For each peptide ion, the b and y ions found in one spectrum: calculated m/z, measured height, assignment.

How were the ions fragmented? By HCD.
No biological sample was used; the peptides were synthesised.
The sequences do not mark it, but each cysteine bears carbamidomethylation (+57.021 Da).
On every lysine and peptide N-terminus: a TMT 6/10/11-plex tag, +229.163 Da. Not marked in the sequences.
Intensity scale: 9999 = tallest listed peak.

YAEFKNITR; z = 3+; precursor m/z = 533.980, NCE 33
175.12|9999 <y1>
606.34|7001 <b6^2>
713.41|4799 <b8^2>
549.32|4399 <b5^2>
504.31|3999 <y6^2>
593.31|2900 <b3>
662.89|2600 <b7^2>
604.35|2500 <y8^2>
393.23|1800 <b1>
464.27|1100 <b2>
276.17|800 <y2>
568.83|800 <y7^2>
503.29|600 <y4>
389.25|400 <y3>
430.78|300 <y5^2>

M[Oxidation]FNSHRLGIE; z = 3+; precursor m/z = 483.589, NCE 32
148.06|9999 <y1>
594.81|9301 <b8^2>
587.35|3701 <y5>
724.41|3601 <y6>
651.35|3100 <b9^2>
377.21|2500 <b1>
811.44|2300 <y7>
509.76|1899 <b6^2>
362.71|1800 <y6^2>
463.25|1600 <y8^2>
638.32|1600 <b3>
524.27|1300 <b2>
261.14|900 <y2>
406.22|700 <y7^2>
566.30|600 <b7^2>
431.25|400 <y4>
925.48|400 <y8>
536.78|300 <y9^2>
431.71|200 <b5^2>
1072.55|200 <y9>
318.17|100 <y3>
862.41|100 <b5>

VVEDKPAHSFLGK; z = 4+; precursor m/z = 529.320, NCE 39
599.37|9999 <b7^2>
433.30|7900 <y2>
515.32|7900 <b5^2>
546.38|4699 <y3>
672.38|3501 <b4>
693.45|1899 <y4>
780.48|1899 <y5>
376.28|1700 <y1>
563.85|1700 <b6^2>
329.24|1500 <b1>
428.31|1300 <b2>
557.35|1000 <b3>
445.60|900 <b8^3>
474.61|900 <b9^3>
667.90|600 <b8^2>
459.27|500 <y6^2>
523.63|200 <b10^3>
779.46|200 <y10^2>
841.49|200 <b11^2>
917.54|200 <y6>

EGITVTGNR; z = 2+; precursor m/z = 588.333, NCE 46
175.12|9999 <y1>
630.37|8998 <b4>
529.32|8197 <b3>
416.23|8100 <b2>
359.21|4899 <b1>
817.45|2800 <y8>
447.23|1899 <y4>
346.18|1800 <y3>
729.43|1700 <b5>
647.35|1400 <y6>
546.30|1200 <y5>
289.16|900 <y2>
830.48|500 <b6>
760.43|300 <y7>
887.50|300 <b7>

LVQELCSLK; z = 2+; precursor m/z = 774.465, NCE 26
343.25|9999 <b1>
442.32|8300 <b2>
376.28|7201 <y1>
736.42|5400 <y4>
699.42|5297 <b4>
1106.61|4899 <y7>
849.51|4599 <y5>
1205.68|4399 <y8>
570.38|3798 <b3>
812.51|3701 <b5>
576.39|3100 <y3>
978.55|3000 <y6>
489.36|1899 <y2>
1172.65|1600 <b8>
972.54|1500 <b6>
1059.57|1400 <b7>
603.34|200 <y8^2>

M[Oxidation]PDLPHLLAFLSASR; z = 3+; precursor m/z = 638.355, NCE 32
468.74|9999 <b6^2>
864.49|7499 <y8>
617.35|7299 <b9^2>
525.29|6000 <b7^2>
751.41|5698 <y7>
702.37|4799 <b4>
977.58|3701 <y9>
680.37|3300 <y6>
589.29|2500 <b3>
581.83|1999 <b8^2>
533.30|1400 <y5>
420.22|1100 <y4>
557.82|1100 <y10^2>
606.35|1100 <y11^2>
662.89|1100 <y12^2>
1114.64|900 <y10>
377.21|500 <b1>
175.12|400 <y1>
690.88|400 <b10^2>
768.93|400 <y14^2>
799.42|400 <b5>
936.48|400 <b6>
333.19|300 <y3>
1211.69|300 <y11>
747.42|200 <b11^2>
262.15|100 <y2>

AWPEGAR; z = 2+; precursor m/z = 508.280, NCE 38
487.29|9999 <b2>
301.21|9301 <b1>
303.18|9198 <y3>
175.12|9101 <y1>
529.27|5497 <y5>
713.38|3401 <b4>
715.35|2700 <y6>
770.40|2700 <b5>
841.44|1600 <b6>
246.16|400 <y2>
432.22|300 <y4>
584.34|300 <b3>
265.14|100 <y5^2>

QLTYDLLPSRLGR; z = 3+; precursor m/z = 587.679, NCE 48
850.45|9999 <b5>
358.23|9799 <b1>
572.36|6000 <b3>
471.31|5800 <b2>
175.12|3798 <y1>
343.21|3798 <y6^2>
685.41|2099 <y6>
345.22|1999 <y3>
456.29|1899 <y8^2>
232.14|1000 <y2>
399.75|1000 <y7^2>
735.42|1000 <b4>
588.36|600 <y5>
798.49|400 <y7>
963.53|400 <b6>
645.86|300 <y11^2>
251.17|200 <y4^2>

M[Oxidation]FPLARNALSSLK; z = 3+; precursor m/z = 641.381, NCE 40
663.42|9999 <y4>
376.28|8183 <y1>
699.94|5756 <y11^2>
773.47|5151 <y12^2>
576.39|4545 <y3>
776.51|4243 <y5>
489.36|3029 <y2>
961.59|3029 <y7>
847.55|2424 <y6>
524.27|2121 <b2>
377.21|1515 <b1>
734.41|1212 <b4>
594.87|909 <y9^2>
559.35|606 <y8^2>
651.41|606 <y10^2>
805.45|606 <b5>
481.28|303 <b6^2>

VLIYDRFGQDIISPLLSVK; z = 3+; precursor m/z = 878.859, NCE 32
718.89|9999 <b10^2>
376.28|3125 <y1>
562.38|3125 <y3>
875.49|3125 <b13^2>
885.60|3125 <y6>
901.54|3125 <y14^2>
775.43|2500 <b11^2>
831.97|2500 <b12^2>
972.63|2500 <y7>
329.24|1875 <b1>
675.46|1875 <y4>
1153.67|1875 <y18^2>
1198.80|1875 <y9>
442.32|1250 <b2>
443.30|1250 <y6^2>
833.50|1250 <b5>
980.56|1250 <b15^2>
1037.10|1250 <b16^2>
475.34|625 <y2>
555.41|625 <b3>
788.54|625 <y5>
1040.59|625 <y16^2>
1085.71|625 <y8>

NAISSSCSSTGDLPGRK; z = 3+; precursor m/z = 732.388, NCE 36
400.27|9999 <y5^2>
1396.62|2500 <b12>
376.28|2400 <y1>
415.25|2099 <b2>
528.33|2099 <b3>
834.41|1800 <y14^2>
926.48|1400 <y16^2>
343.73|1100 <y4^2>
344.21|1100 <b1>
799.54|1100 <y5>
702.40|1000 <b5>
890.96|1000 <y15^2>
686.45|900 <y4>
615.37|800 <b4>
747.38|700 <y12^2>
790.90|700 <y13^2>
949.46|700 <b7>
789.43|600 <b6>
971.58|500 <y7>
1123.53|500 <b9>
623.85|400 <y10^2>
1072.63|400 <y8>
536.82|300 <y8^2>
580.34|300 <y9^2>
1036.49|300 <b8>
1509.71|300 <b13>
486.30|200 <y7^2>

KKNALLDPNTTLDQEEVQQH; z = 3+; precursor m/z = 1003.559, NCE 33
735.98|9999 <b7^2>
156.08|2700 <y1>
621.93|1200 <b5^2>
678.47|1000 <b6^2>
1056.64|900 <b13^2>
1470.96|800 <b7>
565.39|600 <b4^2>
1249.71|600 <b16^2>
284.14|500 <y2>
412.19|500 <y3>
511.26|400 <y4>
841.53|400 <b9^2>
942.58|400 <b11^2>
529.87|300 <b3^2>
640.30|300 <y5>
892.06|300 <b10^2>
999.12|300 <b12^2>
1185.19|300 <b15^2>
1299.24|300 <b17^2>
1538.71|300 <y13>
587.43|200 <b1>
1012.43|200 <y8>
1120.66|200 <b14^2>
1242.85|200 <b5>
1363.27|200 <b18^2>
1427.30|200 <b19^2>
472.85|100 <b2^2>
769.35|100 <y6>
784.51|100 <b8^2>
897.41|100 <y7>
1355.93|100 <b6>

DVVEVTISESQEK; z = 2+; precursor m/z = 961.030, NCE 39
345.20|9999 <b1>
672.38|9901 <b4>
444.27|7699 <b2>
543.33|5800 <b3>
376.28|5297 <y1>
771.45|4199 <b5>
936.48|3601 <y6>
720.41|3401 <y4>
872.49|3000 <b6>
1150.62|2400 <y8>
505.32|2300 <y2>
849.45|1400 <y5>
1049.57|1400 <y7>
1249.68|1300 <y9>
633.38|1100 <y3>
1378.73|1100 <y10>
985.58|800 <b7>
1477.79|700 <y11>
1072.61|600 <b8>
1201.65|300 <b9>
1288.68|200 <b10>
1545.78|200 <b12>
1576.86|200 <y12>
1416.74|100 <b11>